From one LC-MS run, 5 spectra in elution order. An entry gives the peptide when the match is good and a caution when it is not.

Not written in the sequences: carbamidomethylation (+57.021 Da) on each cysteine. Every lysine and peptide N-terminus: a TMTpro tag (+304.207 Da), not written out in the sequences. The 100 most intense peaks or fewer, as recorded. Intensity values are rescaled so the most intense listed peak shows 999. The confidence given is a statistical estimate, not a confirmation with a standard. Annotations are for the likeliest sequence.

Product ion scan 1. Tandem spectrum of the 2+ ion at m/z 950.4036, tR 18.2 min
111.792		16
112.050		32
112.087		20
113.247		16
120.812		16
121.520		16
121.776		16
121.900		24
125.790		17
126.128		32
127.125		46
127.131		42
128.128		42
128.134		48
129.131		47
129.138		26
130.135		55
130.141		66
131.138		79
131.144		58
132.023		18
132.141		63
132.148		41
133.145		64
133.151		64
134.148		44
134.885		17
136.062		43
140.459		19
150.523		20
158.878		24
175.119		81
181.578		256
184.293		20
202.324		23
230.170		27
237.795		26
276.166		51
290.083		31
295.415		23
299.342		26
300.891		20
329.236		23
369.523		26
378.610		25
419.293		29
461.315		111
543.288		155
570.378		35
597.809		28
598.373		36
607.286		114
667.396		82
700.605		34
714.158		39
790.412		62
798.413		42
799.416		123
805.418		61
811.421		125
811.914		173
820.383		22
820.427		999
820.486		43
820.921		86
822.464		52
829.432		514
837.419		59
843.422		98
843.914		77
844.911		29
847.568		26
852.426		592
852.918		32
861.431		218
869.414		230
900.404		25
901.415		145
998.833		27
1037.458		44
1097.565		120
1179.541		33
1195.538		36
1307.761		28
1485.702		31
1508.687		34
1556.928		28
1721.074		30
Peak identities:
- 175.119: y1
- 276.166: y2
- 607.286: y5
- 461.315: b1
- 598.373: b2
- 543.288: y5-CH4SO
- 900.404: y8-H3PO4
- 1037.458: y9-H3PO4
- 667.396: b3-H3PO4
- 1195.538: b7-H3PO4
- 570.378: a2
- 901.415: parent-H3PO4 2+
- 112.087: imm(R-NH3)
- 126.128: tag reporter
- 127.125: tag reporter
- 127.131: tag reporter
- 128.128: tag reporter
- 128.134: tag reporter
- 129.131: tag reporter
- 129.138: tag reporter
- 130.135: tag reporter
- 130.141: tag reporter
- 131.138: tag reporter
- 131.144: tag reporter
- 132.141: tag reporter
- 132.148: tag reporter
- 133.145: tag reporter
- 133.151: tag reporter
- 134.148: tag reporter
Peptide: RHS[+79.9663]HSHS[+79.9663]PM[+15.9949]STR
Estimated probability: 0.70
Lower-ranked matches: RHS[+79.9663]HS[+79.9663]HSPM[+15.9949]STR, 0.15
These differ only in where the modification sits.

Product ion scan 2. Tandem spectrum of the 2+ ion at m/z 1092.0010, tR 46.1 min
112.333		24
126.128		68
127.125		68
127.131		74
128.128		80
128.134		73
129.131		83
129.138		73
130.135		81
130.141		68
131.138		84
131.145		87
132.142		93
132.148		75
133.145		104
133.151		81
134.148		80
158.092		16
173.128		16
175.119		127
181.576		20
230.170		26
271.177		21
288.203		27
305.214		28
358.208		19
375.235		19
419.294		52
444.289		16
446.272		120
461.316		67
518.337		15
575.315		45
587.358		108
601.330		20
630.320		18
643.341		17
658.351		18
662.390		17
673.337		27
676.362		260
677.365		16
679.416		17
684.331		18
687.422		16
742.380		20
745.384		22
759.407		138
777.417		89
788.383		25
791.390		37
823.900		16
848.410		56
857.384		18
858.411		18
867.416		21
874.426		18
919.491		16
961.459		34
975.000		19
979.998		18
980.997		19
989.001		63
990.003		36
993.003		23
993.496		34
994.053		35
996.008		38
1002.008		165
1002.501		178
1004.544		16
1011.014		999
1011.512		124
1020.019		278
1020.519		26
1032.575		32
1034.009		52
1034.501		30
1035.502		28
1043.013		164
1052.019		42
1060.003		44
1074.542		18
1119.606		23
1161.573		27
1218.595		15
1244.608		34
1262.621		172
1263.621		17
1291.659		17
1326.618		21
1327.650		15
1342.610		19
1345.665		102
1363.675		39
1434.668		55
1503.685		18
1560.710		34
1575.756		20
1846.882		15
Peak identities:
- 175.119: y1
- 288.203: y2
- 375.235: y3
- 446.272: y4
- 575.315: y5
- 676.362: y6
- 791.390: y7
- 1326.618: y12
- 461.316: b1
- 518.337: b2
- 857.384: b5
- 158.092: y1-NH3
- 271.177: y2-NH3
- 358.208: y3-NH3
- 658.351: y6-H2O
- 874.426: y8-CH4SO
- 961.459: y9-CH4SO
- 1074.542: y10-CH4SO
- 1161.573: y11-CH4SO
- 1262.621: y12-CH4SO
- 1434.668: y14-CH4SO
- 587.358: b3-H3PO4
- 759.407: b5-H3PO4
- 1043.013: parent-H3PO4 2+
- 1060.003: parent-CH4SO 2+
- 305.214: cleaved tag
- 126.128: tag reporter
- 127.125: tag reporter
- 127.131: tag reporter
- 128.128: tag reporter
- 128.134: tag reporter
- 129.131: tag reporter
- 129.138: tag reporter
- 130.135: tag reporter
- 130.141: tag reporter
- 131.138: tag reporter
- 131.145: tag reporter
- 132.142: tag reporter
- 132.148: tag reporter
- 133.145: tag reporter
- 133.151: tag reporter
- 134.148: tag reporter
- 677.365: y6 isotope
- 1263.621: y12-CH4SO isotope
Peptide: RGS[+79.9663]GDTSISM[+15.9949]DTEASIR
Estimated probability: 0.98

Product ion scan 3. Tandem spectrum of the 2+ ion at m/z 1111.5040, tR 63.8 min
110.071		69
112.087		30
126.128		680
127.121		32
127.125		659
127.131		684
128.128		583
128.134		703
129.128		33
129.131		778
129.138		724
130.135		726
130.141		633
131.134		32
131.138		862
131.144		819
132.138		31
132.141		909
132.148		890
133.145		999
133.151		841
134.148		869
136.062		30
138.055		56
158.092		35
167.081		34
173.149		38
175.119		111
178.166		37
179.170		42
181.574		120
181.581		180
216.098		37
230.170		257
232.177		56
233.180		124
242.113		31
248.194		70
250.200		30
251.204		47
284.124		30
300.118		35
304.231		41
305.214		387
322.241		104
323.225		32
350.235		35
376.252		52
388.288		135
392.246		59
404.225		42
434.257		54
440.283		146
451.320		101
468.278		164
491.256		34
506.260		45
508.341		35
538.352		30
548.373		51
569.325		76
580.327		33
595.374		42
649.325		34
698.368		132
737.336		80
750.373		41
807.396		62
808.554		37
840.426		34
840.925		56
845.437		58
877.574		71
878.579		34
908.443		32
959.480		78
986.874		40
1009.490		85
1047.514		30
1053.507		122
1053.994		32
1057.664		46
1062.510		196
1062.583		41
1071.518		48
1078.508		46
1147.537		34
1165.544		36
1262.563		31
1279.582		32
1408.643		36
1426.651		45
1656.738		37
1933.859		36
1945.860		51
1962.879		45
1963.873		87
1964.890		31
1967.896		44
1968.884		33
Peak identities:
- 175.119: y1
- 404.225: y3
- 491.256: y4
- 649.325: y6
- 750.373: y7
- 807.396: y8
- 908.443: y9
- 1009.490: y10
- 468.278: b1
- 569.325: b2
- 698.368: b3
- 845.437: b4
- 959.480: b5
- 158.092: y1-NH3
- 1078.508: y11-H3PO4
- 1165.544: y12-H3PO4
- 1279.582: y13-H3PO4
- 1426.651: y14-H3PO4
- 1656.738: y16-H3PO4
- 440.283: a1
- 1062.510: parent-H3PO4 2+
- 216.098: internal GTG
- 112.087: imm(R-NH3)
- 305.214: cleaved tag
- 126.128: tag reporter
- 127.121: tag reporter
- 127.125: tag reporter
- 127.131: tag reporter
- 128.128: tag reporter
- 128.134: tag reporter
- 129.128: tag reporter
- 129.131: tag reporter
- 129.138: tag reporter
- 130.135: tag reporter
- 130.141: tag reporter
- 131.134: tag reporter
- 131.138: tag reporter
- 131.144: tag reporter
- 132.138: tag reporter
- 132.141: tag reporter
- 132.148: tag reporter
- 133.145: tag reporter
- 133.151: tag reporter
- 134.148: tag reporter
Peptide: YTEFNSS[+79.9663]TTGTGTSQTR
Estimated probability: 0.80
Lower-ranked matches: YTEFNS[+79.9663]STTGTGTSQTR, 0.15
These differ only in where the modification sits.

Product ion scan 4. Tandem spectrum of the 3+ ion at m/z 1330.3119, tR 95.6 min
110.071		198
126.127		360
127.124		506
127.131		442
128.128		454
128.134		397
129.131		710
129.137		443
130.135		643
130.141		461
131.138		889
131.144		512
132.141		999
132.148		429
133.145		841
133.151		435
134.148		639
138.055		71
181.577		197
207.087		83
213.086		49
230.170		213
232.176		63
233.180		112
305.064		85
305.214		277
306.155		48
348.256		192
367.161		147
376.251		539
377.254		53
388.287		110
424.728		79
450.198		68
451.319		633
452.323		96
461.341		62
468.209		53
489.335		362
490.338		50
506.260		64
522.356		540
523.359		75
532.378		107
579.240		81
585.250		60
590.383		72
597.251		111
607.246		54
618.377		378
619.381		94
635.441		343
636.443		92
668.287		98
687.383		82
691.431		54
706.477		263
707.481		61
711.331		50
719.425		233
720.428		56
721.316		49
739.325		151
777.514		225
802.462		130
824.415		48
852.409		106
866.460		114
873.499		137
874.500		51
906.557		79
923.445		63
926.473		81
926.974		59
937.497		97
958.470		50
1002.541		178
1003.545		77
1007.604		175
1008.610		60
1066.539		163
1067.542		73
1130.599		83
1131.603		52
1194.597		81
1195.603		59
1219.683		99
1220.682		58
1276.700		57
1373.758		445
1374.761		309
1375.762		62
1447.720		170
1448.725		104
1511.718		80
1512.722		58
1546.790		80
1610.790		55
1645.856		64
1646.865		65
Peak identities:
- 451.319: y1
- 522.356: y2
- 635.441: y3
- 706.477: y4
- 777.514: y5
- 906.557: y6
- 1007.604: y7
- 1219.683: y9
- 1276.700: y10
- 1373.758: y11
- 687.383: y11 2+
- 376.251: b1
- 489.335: b2
- 618.377: b3
- 719.425: b4
- 866.460: b5
- 937.497: b6
- 1066.539: b7
- 1194.597: b8
- 1511.718: b11
- 1610.790: b12
- 802.462: b5-CH4SO
- 873.499: b6-CH4SO
- 1002.541: b7-CH4SO
- 1130.599: b8-CH4SO
- 1447.720: b11-CH4SO
- 1546.790: b12-CH4SO
- 1645.856: b13-CH4SO
- 958.470: b15-H3PO4 2+
- 348.256: a1
- 461.341: a2
- 590.383: a3
- 691.431: a4
- 213.086: internal PD
- 305.064: internal HS[+79.9663]
- 367.161: internal PGPD
- 468.209: internal PGPDT
- 585.250: internal PDTEAA
- 597.251: internal PGPDTE
- 110.071: imm(H)
- 305.214: cleaved tag
- 126.127: tag reporter
- 127.124: tag reporter
- 127.131: tag reporter
- 128.128: tag reporter
- 128.134: tag reporter
- 129.131: tag reporter
- 129.137: tag reporter
- 130.135: tag reporter
- 130.141: tag reporter
- 131.138: tag reporter
- 131.144: tag reporter
- 132.141: tag reporter
- 132.148: tag reporter
- 133.145: tag reporter
- 133.151: tag reporter
- 134.148: tag reporter
- 377.254: b1 isotope
- 452.323: y1 isotope
- 490.338: b2 isotope
- 523.359: y2 isotope
- 619.381: b3 isotope
- 636.443: y3 isotope
- 707.481: y4 isotope
- 720.428: b4 isotope
- 874.500: b6-CH4SO isotope
- 1003.545: b7-CH4SO isotope
- 1008.610: y7 isotope
- 1067.542: b7 isotope
- 1131.603: b8-CH4SO isotope
- 1195.603: b8 isotope
- 1220.682: y9 isotope
- 1374.761: y11 isotope
- 1375.762: y11 2nd isotope
- 1448.725: b11-CH4SO isotope
- 1512.722: b11 isotope
- 1646.865: b13-CH4SO isotope
Peptide: ALETM[+15.9949]AEQTTDVVHS[+79.9663]PSTDTTPGPDTEAALAK
Estimated probability: 0.90

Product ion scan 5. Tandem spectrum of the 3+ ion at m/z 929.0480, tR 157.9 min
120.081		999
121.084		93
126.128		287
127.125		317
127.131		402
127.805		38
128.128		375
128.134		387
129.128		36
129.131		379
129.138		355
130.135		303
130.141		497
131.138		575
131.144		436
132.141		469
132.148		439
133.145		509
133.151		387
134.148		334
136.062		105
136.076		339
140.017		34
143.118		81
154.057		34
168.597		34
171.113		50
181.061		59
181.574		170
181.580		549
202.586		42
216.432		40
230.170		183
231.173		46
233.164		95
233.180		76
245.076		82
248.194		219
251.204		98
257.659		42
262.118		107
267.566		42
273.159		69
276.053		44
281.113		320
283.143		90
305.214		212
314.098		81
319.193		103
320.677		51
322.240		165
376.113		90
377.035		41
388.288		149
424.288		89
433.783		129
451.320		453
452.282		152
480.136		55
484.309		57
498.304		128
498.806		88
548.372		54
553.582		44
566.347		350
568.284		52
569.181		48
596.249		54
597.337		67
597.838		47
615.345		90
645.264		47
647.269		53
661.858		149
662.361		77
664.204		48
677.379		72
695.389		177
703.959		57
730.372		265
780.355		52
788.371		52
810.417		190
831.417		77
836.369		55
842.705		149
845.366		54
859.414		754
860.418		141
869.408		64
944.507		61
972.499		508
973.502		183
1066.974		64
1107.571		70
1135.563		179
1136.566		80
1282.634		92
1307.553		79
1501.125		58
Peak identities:
- 451.320: y1
- 566.347: y2
- 695.389: y3
- 810.417: y4
- 452.282: b1
- 615.345: b2
- 730.372: b3
- 859.414: b4
- 972.499: b5
- 1135.563: b6
- 1282.634: b7
- 677.379: y3-H2O
- 597.337: b2-H2O
- 424.288: a1
- 831.417: a4
- 944.507: a5
- 1107.571: a6
- 245.076: internal DE
- 120.081: imm(F)
- 136.076: imm(Y)
- 305.214: cleaved tag
- 126.128: tag reporter
- 127.125: tag reporter
- 127.131: tag reporter
- 128.128: tag reporter
- 128.134: tag reporter
- 129.128: tag reporter
- 129.131: tag reporter
- 129.138: tag reporter
- 130.135: tag reporter
- 130.141: tag reporter
- 131.138: tag reporter
- 131.144: tag reporter
- 132.141: tag reporter
- 132.148: tag reporter
- 133.145: tag reporter
- 133.151: tag reporter
- 134.148: tag reporter
- 121.084: imm(F) isotope
- 860.418: b4 isotope
- 973.502: b5 isotope
- 1136.566: b6 isotope
Peptide: FYDEIYFDS[+79.9663]DS[+79.9663]EDEDK
Estimated probability: 0.99

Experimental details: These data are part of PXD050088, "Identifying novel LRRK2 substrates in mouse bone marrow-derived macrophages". The sample under study is from Mus musculus. Experimental condition: material: bone marrow-derived macrophages. The proteins underwent trypsin digestion. Setup: Orbitrap Eclipse, HCD.